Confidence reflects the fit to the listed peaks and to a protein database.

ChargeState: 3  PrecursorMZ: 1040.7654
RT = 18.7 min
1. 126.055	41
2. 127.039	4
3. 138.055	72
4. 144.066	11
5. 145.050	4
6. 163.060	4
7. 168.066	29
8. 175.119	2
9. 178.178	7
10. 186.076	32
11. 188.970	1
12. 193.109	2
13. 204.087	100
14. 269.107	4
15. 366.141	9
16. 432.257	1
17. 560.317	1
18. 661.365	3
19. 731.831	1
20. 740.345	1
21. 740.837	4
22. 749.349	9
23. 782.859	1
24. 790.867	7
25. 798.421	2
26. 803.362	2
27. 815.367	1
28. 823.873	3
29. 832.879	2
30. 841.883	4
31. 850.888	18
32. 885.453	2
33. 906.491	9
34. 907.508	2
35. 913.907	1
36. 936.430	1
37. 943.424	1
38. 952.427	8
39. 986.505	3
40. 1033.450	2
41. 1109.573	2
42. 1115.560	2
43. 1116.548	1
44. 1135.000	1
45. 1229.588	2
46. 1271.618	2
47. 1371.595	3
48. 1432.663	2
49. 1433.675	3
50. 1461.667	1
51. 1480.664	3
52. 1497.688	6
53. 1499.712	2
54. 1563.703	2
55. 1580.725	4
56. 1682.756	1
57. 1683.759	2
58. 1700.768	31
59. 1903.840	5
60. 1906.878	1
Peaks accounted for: oxonium HexNAc at 204.09, oxonium HexNAc fragment at 138.06, oxonium HexNAc-H2O at 186.08, Y1 at 1700.77, oxonium HexNAc-2H2O at 168.07, Y1 2+ at 850.89, oxonium HexNAc fragment at 144.07, Y0 2+ at 749.35, oxonium HexHexNAc at 366.14, Y2 2+ at 952.43, Y0 at 1497.69, Y2 at 1903.84, b2 at 269.11, y9 at 986.51, y6 at 661.37, Y3 2+ at 1033.45, y1 at 175.12, y7 at 798.42, y8 at 885.45, y11 at 1229.59, y5 at 560.32, y4 at 432.26
Peptide candidates:
  HMN(HexNAc4Hex5)ETSHTQGSLR (fairly high)
Molecular formula: C121H198N26O67S
Explained intensity: 72%
Backbone bonds with an ion: 8 of 12

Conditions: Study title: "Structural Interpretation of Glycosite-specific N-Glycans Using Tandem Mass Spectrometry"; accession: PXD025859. Sample conditions: organism: Mus musculus; material: brain; treatment: untreated; extract: MAX glycopeptide enrichment. Digestion of the proteins employed trypsin. Run on Orbitrap Fusion Lumos, fragmented with HCD.